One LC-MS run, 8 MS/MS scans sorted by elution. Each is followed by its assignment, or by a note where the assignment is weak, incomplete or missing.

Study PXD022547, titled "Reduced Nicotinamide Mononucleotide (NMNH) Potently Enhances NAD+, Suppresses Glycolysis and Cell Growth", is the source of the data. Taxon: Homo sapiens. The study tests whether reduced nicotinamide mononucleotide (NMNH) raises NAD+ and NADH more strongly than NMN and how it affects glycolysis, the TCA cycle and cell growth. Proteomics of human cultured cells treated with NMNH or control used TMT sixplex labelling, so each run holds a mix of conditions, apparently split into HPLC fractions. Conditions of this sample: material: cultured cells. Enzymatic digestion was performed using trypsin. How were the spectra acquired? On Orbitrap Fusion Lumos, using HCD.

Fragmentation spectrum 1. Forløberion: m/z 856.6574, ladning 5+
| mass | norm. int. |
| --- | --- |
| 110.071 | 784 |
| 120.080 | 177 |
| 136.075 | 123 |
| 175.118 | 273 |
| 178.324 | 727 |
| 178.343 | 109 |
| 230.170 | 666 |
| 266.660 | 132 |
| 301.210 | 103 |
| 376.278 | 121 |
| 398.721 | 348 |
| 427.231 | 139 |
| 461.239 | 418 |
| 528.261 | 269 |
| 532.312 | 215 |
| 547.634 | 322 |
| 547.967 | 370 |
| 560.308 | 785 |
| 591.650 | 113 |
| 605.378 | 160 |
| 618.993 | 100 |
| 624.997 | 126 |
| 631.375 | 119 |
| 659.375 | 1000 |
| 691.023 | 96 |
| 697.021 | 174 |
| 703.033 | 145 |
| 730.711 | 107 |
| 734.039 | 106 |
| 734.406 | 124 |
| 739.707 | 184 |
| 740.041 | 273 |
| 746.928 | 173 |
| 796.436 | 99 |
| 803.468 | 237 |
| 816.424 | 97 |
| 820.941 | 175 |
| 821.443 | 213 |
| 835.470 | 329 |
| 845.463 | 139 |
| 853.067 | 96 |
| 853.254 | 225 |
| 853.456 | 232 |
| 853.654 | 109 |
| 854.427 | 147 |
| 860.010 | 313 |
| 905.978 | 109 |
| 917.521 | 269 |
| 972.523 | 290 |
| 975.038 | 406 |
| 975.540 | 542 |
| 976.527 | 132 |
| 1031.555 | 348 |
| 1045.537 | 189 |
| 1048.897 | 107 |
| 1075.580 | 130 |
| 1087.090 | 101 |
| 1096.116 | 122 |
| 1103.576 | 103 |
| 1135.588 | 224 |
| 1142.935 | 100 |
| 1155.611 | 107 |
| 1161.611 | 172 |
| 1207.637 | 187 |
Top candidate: (tmt)-AC(cam)VVHGSDLK(tmt)DMTSEQLDDILK(tmt)YHTEIVFAR isolated at M+1
Confidence: 99%
Calculated monoisotopic mass: 4277.2433 Da; Protein's organism: Homo sapiens; Stretches of unproven order: S7-D8, L9-D11, M12-T13, S14-E15, T25-E26, I27-A30
Fragment annotation: 110.071 [imm H], 120.080 [imm F], 136.075 [imm Y], 175.118 [y1], 230.170 [cleaved tag], 301.210 [b1], 398.721 [b5++], 427.231 [b6++], 461.239 [b2], 528.261 [b8++], 532.312 [a3], 547.634 [b11+++], 547.967 [b11+++ M+1], 560.308 [b3], 605.378 [y5], 624.997 [b13+++], 659.375 [b4], 697.021 [b15+++], 739.707 [b16+++], 740.041 [b16+++ M+1], 746.928 [y10++], 796.436 [b5], 803.468 [y11++], 820.941 [b11++], 821.443 [b11++ M+1], 835.470 [y7], 853.456 [b6], 860.010 [y12++], 917.521 [y13++], 972.523 [y8], 975.038 [y14++], 975.540 [y14++ M+1], 1087.090 [y16-NH3++], 1135.588 [y9], 1161.611 [y26+++]

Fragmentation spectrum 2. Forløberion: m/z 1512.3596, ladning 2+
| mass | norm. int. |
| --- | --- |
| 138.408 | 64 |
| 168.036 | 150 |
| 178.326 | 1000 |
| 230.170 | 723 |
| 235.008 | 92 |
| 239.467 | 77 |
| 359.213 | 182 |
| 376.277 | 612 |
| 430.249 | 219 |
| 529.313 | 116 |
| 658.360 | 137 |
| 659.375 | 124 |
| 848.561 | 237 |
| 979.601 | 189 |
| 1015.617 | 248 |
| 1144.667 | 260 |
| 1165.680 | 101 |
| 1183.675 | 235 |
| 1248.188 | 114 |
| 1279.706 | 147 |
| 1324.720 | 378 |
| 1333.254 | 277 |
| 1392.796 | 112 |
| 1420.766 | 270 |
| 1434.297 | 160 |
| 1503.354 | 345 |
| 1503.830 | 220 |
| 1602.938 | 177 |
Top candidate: (tmt)-EAVEK(tmt)EFEPLLNWMK(tmt)DK(tmt) isolated at M+1
Confidence: 99%
Calculated monoisotopic mass: 3021.7021 Da; Protein's organism: Homo sapiens; Stretches of unproven order: F7-E8, P9-L10, K15-D16
Fragment annotation: 230.170 [cleaved tag], 359.213 [b1], 376.277 [y1], 430.249 [b2], 529.313 [b3], 658.360 [b4], 848.561 [y3], 979.601 [y4], 1015.617 [b5], 1144.667 [b6], 1165.680 [y5], 1279.706 [y6], 1392.796 [y7], 1420.766 [b8], 1503.354 [precursor-NH3++], 1602.938 [y9]

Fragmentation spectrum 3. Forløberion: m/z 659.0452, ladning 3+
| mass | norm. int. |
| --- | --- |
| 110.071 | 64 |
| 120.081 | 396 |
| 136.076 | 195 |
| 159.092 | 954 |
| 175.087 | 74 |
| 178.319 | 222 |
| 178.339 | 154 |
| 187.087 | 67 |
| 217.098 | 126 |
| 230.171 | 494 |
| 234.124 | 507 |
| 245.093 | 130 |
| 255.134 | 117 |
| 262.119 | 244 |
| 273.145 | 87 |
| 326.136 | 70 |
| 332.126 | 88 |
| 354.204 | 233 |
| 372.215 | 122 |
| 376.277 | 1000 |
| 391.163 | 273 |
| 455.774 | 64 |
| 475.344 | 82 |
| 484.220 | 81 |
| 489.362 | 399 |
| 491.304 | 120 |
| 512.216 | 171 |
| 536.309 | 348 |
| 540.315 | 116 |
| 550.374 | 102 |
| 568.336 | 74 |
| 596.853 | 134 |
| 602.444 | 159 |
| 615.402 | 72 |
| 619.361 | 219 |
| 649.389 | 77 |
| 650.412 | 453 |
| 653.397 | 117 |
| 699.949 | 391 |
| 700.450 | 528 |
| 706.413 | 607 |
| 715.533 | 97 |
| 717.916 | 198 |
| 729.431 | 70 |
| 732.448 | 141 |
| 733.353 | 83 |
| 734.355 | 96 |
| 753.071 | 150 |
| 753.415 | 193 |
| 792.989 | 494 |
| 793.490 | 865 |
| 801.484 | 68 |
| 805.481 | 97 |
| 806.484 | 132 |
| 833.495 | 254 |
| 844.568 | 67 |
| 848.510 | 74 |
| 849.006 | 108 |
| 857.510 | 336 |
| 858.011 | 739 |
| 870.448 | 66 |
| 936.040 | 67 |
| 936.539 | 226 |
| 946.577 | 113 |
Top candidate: NFEWVAERVELLLK(tmt)
Confidence: 99%
Calculated monoisotopic mass: 1974.1141 Da; Protein's organism: Homo sapiens; Stretches of unproven order: N1-F2, A6-E7, R8-V9
Fragment annotation: 120.081 [imm F], 159.092 [imm W], 230.171 [cleaved tag], 234.124 [a2], 245.093 [b2-NH3], 262.119 [b2], 376.277 [y1], 391.163 [b3], 489.362 [y2], 550.374 [y7++], 602.444 [y3], 650.412 [y9++], 699.949 [y10++], 700.450 [y10++ M+1], 715.533 [y4], 792.989 [y11++], 793.490 [y11++ M+1], 844.568 [y5], 848.510 [y12-H2O++], 849.006 [y12-NH3++], 857.510 [y12++]

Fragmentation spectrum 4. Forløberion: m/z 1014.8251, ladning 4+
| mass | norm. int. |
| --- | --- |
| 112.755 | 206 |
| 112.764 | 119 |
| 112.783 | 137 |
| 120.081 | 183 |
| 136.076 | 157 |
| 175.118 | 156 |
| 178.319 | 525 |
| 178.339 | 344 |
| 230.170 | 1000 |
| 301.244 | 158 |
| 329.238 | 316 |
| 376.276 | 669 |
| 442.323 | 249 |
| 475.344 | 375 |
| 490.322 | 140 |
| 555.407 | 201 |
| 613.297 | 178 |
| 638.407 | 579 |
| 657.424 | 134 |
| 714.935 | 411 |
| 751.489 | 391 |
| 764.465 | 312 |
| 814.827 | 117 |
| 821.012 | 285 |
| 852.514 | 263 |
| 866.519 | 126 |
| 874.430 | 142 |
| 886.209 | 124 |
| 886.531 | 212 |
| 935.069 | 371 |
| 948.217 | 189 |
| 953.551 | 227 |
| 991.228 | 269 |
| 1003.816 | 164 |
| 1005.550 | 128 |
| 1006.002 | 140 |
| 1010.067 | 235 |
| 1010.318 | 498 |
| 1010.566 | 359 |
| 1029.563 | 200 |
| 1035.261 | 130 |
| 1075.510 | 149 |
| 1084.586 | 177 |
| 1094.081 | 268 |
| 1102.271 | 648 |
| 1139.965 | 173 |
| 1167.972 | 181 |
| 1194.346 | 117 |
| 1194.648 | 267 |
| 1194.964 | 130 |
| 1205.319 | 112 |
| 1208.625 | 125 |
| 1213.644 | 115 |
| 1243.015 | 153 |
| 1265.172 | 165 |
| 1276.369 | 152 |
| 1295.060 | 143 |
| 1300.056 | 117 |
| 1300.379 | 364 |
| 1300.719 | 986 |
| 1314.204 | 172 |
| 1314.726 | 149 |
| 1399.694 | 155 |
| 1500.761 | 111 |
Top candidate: (tmt)-VIIWNTK(tmt)DVILDEK(tmt)SITGEEMSDIYVK(tmt) isolated at M+1
Confidence: 99%
Calculated monoisotopic mass: 4054.2723 Da; Protein's organism: Homo sapiens; Stretches of unproven order: W4-K7, L11-D12, K14-S15, G18-E19
Fragment annotation: 136.076 [imm Y], 230.170 [cleaved tag], 301.244 [a1], 329.238 [b1], 376.276 [y1], 442.323 [b2], 475.344 [y2], 555.407 [b3], 638.407 [y3], 657.424 [b7++], 714.935 [b8++], 751.489 [y4], 764.465 [b9++], 814.827 [b15+++], 821.012 [b10++], 852.514 [b16+++], 866.519 [y5], 886.209 [b17+++], 935.069 [b12++], 948.217 [b19+++], 953.551 [y6], 991.228 [b20+++], 1010.067 [precursor-H2O++++], 1010.318 [precursor-NH3++++], 1010.566 [precursor-NH3++++ M+1], 1029.563 [y14++], 1084.586 [y7], 1094.081 [y15++], 1102.271 [b23+++], 1139.965 [b24+++], 1205.319 [y25+++], 1213.644 [y8], 1243.015 [y26+++], 1314.204 [y19++], 1399.694 [y10], 1500.761 [y11]

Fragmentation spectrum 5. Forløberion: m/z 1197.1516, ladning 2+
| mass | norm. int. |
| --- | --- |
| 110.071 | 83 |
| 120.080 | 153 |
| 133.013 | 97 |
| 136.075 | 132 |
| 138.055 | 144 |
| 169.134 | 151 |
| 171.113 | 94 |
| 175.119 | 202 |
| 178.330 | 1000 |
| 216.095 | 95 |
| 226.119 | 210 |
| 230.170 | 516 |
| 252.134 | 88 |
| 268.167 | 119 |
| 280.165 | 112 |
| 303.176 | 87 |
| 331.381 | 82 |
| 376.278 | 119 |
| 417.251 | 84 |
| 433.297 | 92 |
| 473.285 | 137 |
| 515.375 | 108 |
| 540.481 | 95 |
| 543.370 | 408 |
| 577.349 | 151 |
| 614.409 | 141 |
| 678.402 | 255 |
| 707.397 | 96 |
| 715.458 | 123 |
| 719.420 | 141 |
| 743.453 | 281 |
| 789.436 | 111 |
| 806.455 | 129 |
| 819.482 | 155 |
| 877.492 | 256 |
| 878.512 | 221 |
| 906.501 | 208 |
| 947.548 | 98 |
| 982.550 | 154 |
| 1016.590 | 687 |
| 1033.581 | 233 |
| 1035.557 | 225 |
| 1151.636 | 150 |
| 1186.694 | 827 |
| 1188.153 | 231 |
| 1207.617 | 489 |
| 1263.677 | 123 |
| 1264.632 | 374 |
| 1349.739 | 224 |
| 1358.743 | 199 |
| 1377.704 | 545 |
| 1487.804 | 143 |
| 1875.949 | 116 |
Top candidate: (tmt)-IK(lac)AEYEGDGIPTVFVAVAGR
Confidence: 75%
Fragment annotation: 120.080 [imm F], 136.075 [imm Y], 171.113 [int GI], 175.119 [y1], 230.170 [cleaved tag], 268.167 [int GIP], 303.176 [y3], 417.251 [int VFVA], 473.285 [y5], 515.375 [a2], 543.370 [b2], 614.409 [b3], 715.458 [a4], 719.420 [y7], 743.453 [b4], 906.501 [b5], 1016.590 [y10], 1035.557 [b6], 1186.694 [y12], 1188.153 [precursor-H2O++], 1207.617 [b8], 1264.632 [b9], 1358.743 [y14], 1377.704 [b10], 1487.804 [y15]

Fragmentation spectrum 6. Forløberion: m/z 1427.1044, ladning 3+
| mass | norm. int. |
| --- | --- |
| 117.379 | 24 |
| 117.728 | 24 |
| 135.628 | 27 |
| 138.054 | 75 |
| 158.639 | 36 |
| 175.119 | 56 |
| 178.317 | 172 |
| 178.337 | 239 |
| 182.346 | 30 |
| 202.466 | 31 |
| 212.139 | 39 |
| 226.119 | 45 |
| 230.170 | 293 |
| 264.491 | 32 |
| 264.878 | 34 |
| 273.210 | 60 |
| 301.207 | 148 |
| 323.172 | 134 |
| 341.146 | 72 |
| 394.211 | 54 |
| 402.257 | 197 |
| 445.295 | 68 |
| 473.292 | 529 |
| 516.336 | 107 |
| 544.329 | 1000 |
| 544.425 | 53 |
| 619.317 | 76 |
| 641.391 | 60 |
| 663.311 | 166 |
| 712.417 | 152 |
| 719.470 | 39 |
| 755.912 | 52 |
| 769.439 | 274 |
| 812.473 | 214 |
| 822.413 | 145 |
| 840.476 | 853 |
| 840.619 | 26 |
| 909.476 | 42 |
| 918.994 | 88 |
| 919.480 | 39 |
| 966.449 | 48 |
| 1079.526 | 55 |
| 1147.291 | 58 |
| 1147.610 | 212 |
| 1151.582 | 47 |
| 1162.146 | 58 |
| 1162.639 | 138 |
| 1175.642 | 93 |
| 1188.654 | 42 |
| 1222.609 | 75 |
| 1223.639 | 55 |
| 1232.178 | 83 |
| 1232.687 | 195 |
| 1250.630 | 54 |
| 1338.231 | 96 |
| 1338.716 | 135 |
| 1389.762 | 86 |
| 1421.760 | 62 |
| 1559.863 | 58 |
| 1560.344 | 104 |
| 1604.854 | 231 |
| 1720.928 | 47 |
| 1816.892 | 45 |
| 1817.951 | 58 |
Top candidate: (tmt)-ATAAPAGAPPQPQDLEFTK(tmt)LPN(deam)GLVIASLENYSPVSR
Confidence: 90%
Calculated monoisotopic mass: 4278.2942 Da; Protein's organism: Homo sapiens; Stretches of unproven order: P9-Q11, P12-K19, P21-N22, G23-I26, S28-E30, N31-S36
Fragment annotation: 175.119 [y1], 226.119 [int PQ], 230.170 [cleaved tag], 273.210 [a1], 301.207 [b1], 323.172 [int PPQ], 341.146 [int PQD], 394.211 [int APPQ], 402.257 [b2], 445.295 [a3], 473.292 [b3], 516.336 [a4], 544.329 [b4], 641.391 [b5], 663.311 [int PPQPQD], 712.417 [b6], 769.439 [b7], 822.413 [y7], 840.476 [b8], 1151.582 [y10], 1162.639 [b11], 1175.642 [b19++], 1222.609 [y11], 1232.178 [b20++], 1232.687 [b20++ M+1], 1338.231 [b22++], 1604.854 [y15], 1720.928 [b30-NH3++]

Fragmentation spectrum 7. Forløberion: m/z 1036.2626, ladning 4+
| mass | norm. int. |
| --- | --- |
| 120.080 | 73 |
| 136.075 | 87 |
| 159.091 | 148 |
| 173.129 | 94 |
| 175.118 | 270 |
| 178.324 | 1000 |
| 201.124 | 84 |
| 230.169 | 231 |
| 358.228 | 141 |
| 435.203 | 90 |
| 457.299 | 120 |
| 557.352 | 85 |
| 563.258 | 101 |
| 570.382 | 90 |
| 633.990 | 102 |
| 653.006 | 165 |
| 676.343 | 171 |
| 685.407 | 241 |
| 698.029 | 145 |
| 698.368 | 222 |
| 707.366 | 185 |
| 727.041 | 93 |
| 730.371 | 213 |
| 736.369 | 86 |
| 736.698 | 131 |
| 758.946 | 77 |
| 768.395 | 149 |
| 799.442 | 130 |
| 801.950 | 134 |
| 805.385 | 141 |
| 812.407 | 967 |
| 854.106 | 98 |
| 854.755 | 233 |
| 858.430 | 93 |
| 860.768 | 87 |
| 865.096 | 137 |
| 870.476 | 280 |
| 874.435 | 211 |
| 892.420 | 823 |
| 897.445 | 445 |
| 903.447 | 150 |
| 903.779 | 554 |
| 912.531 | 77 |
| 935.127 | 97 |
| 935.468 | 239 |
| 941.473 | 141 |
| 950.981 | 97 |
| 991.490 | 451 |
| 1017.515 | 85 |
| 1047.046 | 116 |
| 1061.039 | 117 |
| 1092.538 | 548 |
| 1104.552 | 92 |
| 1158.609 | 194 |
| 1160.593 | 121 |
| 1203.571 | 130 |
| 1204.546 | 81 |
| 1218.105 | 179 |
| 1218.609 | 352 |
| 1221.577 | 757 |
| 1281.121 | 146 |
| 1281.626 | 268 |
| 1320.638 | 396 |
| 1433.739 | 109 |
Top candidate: (tmt)-QVLDNLMDK(tmt)SHC(cam)GYSLDWSLVETVSELQMER isolated at M+1
Confidence: 99%
Calculated monoisotopic mass: 4140.0372 Da; Protein's organism: Homo sapiens; Stretches of unproven order: M7-D8, K9-S10, M29-E30
Fragment annotation: 136.075 [imm Y], 159.091 [imm W], 173.129 [int SL-CO], 175.118 [y1], 201.124 [int SL], 230.169 [cleaved tag], 358.228 [b1], 435.203 [y3], 457.299 [b2], 563.258 [y4], 570.382 [b3], 633.990 [b12+++], 653.006 [b13+++], 676.343 [y5], 685.407 [b4], 707.366 [b14+++], 736.369 [b15+++], 736.698 [b15+++ M+1], 799.442 [b5], 801.950 [b10++], 805.385 [y6], 812.407 [b17+++], 870.476 [b11++], 874.435 [b18+++], 892.420 [y7], 903.447 [b19+++], 903.779 [b19+++ M+1], 912.531 [b6], 991.490 [y8], 1092.538 [y9], 1158.609 [b8], 1160.593 [b16++], 1203.571 [y10-H2O], 1204.546 [y10-NH3], 1218.105 [b17++], 1218.609 [b17++ M+1], 1221.577 [y10], 1320.638 [y11], 1433.739 [y12]

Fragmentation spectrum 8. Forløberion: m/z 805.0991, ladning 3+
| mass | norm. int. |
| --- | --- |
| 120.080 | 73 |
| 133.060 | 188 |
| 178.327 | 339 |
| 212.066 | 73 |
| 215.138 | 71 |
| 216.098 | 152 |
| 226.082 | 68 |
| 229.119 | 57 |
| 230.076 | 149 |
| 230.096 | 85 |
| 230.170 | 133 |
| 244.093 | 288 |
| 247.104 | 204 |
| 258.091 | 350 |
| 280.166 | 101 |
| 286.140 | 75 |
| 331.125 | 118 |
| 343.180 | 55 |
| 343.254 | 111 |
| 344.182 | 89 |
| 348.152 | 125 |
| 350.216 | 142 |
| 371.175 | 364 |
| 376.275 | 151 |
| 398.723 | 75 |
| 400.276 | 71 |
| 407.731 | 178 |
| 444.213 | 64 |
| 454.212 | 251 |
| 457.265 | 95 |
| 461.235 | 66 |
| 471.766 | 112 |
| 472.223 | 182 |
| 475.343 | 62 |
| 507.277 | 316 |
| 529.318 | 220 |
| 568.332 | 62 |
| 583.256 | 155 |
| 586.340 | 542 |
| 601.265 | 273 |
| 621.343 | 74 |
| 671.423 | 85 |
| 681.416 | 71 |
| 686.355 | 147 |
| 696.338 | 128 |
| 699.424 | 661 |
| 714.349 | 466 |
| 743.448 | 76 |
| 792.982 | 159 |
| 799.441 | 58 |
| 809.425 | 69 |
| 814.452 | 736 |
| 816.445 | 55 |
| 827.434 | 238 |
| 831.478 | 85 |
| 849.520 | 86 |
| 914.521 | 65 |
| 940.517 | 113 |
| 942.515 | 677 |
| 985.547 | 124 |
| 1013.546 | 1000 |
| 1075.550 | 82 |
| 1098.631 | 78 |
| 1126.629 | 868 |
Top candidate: (tmt)-IGEGLDQALPC(cam)LTELILTNN
Confidence: 99%
Calculated monoisotopic mass: 2412.2773 Da; Protein's organism: Homo sapiens; Stretches of unproven order: P10-T13, E14-I16
Fragment annotation: 133.060 [y1], 215.138 [int LT], 216.098 [int TN], 229.119 [int LD], 230.076 [y2-NH3], 230.096 [int PC(cam)-CO], 230.170 [cleaved tag], 244.093 [int DQ], 247.104 [y2], 258.091 [int PC(cam)], 286.140 [int GLD], 331.125 [y3-NH3], 343.254 [b1], 344.182 [int LTE], 348.152 [y3], 371.175 [int LPC(cam)], 400.276 [b2], 444.213 [y4-NH3], 457.265 [int LTEL], 461.235 [y4], 472.223 [int PC(cam)LT], 529.318 [b3], 568.332 [b4-H2O], 586.340 [b4], 601.265 [int PC(cam)LTE], 681.416 [b5-H2O], 699.424 [b5], 714.349 [int PC(cam)LTEL], 814.452 [b6], 816.445 [y7], 942.515 [b7], 985.547 [a8], 1013.546 [b8], 1098.631 [a9], 1126.629 [b9]